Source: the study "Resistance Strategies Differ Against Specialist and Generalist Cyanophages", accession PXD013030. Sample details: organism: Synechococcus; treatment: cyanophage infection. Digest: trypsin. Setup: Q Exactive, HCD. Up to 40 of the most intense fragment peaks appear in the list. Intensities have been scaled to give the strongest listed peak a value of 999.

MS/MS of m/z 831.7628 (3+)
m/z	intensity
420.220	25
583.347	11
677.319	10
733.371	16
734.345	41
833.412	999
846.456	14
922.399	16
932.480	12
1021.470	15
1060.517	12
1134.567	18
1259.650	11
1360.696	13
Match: KAM(+15.99)LEDM(+15.99)AVLTNGQLITEDAGLK
Est. probability: 0.60
Fragment ions:
733.371 → y7
846.456 → y8
922.399 → b8
1021.470 → b9